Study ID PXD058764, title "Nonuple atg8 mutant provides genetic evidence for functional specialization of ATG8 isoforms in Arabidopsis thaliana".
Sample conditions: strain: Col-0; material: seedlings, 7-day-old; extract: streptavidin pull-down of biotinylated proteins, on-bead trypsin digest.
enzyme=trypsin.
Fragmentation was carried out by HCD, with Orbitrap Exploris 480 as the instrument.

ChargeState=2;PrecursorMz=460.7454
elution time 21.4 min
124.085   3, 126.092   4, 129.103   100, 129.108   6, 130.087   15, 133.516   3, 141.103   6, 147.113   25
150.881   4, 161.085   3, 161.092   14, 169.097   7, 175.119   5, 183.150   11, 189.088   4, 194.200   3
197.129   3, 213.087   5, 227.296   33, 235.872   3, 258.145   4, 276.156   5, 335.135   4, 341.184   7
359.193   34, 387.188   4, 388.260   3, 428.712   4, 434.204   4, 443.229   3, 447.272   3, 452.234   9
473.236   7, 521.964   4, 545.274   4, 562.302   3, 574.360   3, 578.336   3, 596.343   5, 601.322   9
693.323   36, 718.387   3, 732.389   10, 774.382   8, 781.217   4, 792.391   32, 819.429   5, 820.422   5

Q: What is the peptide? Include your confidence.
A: KVGYNPDK
Confidence in the match: very strong, 99%
Could also be: -

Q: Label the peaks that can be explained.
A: y1-H2O (129.10), y6 (693.32), y3 (359.19), y7 (792.39), y1 (147.11), y1-NH3 (130.09), prec-NH3 2+ (452.23), b7 (774.38), y4 (473.24), y3-H2O (341.18), int. VGYN (434.20), b5-NH3 (545.27), int. GYN (335.14), b5 (562.30)

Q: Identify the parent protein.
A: Elongation factor 1-alpha 1 (A1, P0DH99), residues 180 to 187 (shared; other genes: 3).

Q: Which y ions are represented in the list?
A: y1, y3, y4, y6 and y7.

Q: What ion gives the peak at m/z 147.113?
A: m/z 147.113 is y1: the last residue (K), charge 1+.

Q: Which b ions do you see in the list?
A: b5 and b7.